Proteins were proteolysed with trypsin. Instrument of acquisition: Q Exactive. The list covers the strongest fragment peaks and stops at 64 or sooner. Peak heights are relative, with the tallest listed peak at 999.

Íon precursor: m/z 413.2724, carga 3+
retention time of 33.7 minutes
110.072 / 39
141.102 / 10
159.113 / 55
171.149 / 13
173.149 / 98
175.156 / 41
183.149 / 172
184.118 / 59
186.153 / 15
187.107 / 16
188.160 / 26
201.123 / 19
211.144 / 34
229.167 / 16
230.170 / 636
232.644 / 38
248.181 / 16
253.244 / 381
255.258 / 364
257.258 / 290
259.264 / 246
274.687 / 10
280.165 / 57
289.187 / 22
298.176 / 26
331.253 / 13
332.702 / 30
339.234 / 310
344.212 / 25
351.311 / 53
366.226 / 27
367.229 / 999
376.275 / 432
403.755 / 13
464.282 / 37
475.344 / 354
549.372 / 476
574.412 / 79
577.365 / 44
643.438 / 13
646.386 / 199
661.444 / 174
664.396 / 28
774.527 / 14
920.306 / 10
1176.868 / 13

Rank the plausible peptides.
[TMT6plex]-HPLSVVK[TMT6plex]
Confidence: 99%
Lower-ranked matches: -

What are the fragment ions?
  110.072 H immonium
  159.113 SV-CO internal
  183.149 PL-CO internal
  184.118 b1(2+)
  187.107 SV internal
  201.123 LS internal
  211.144 PL internal
  230.170 cleaved tag
  232.644 b2(2+)
  280.165 PLS-H2O internal
  289.187 b3(2+)
  298.176 PLS internal
  332.702 b4(2+)
  339.234 a1
  367.229 b1
  376.275 y1
  464.282 b2
  475.344 y2
  549.372 a3
  574.412 y3
  577.365 b3
  643.438 y4-H2O
  646.386 b4-H2O
  661.444 y4
  664.396 b4
  774.527 y5

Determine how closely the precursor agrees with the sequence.
The error is -0.5 ppm relative to the theoretical m/z of 413.2726.

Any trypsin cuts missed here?
Count: 0.

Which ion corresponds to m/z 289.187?
The signal at m/z 289.187 corresponds to b3(2+), namely the first 3 residues (HPL), charge 2+.

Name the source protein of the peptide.
Fasciclin-like arabinogalactan protein 10 (KIW84_033783, A0A9D4XWT6, Pisum sativum), residues 75 to 81.